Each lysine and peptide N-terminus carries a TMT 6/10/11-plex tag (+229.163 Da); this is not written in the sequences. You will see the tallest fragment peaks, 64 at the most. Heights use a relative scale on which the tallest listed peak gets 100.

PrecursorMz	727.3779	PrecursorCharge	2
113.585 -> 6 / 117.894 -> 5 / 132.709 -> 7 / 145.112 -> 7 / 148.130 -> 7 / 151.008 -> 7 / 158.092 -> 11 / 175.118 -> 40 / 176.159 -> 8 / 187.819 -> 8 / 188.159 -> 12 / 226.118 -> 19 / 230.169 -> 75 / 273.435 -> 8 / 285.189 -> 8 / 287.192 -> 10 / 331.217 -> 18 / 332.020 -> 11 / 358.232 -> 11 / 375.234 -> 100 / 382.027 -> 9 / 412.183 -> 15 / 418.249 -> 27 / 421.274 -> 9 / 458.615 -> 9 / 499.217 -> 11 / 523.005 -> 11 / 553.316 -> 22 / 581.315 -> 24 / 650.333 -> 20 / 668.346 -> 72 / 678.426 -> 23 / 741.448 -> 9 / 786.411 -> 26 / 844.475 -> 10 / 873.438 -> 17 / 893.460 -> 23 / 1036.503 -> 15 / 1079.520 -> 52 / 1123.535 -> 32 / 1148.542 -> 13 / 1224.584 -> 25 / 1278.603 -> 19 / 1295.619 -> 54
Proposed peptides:
1. TSYSPQADSLR: 99%
Intensity explained: 68%; Bonds covered: 7 of 10; Measured neutral mass: 1452.741 Da; Peptide ends: one end was not made by the enzyme; Stretches of unproven order: P5-Q6, A7-D8, S9-L10
What each peak is:
ion	m/z
y(1)-NH3	158.09
y(1)	175.12
int(PQ)	226.12
cleaved tag	230.17
b(1)	331.22
y(3)	375.23
int(PQAD)	412.18
b(2)	418.25
int(PQADS)	499.22
a(3)	553.32
b(3)	581.32
b(4)-H2O	650.33
b(4)	668.35
y(7)	786.41
y(8)	873.44
b(6)	893.46
y(9)	1036.50
b(8)	1079.52
y(10)	1123.54
b(9)-H2O	1148.54

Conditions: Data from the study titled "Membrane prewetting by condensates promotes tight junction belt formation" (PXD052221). The specimen is from Canis lupus familiaris. Sample conditions: strain: MDCK-II. Proteins were proteolysed with trypsin. Spectra from Orbitrap Fusion Lumos.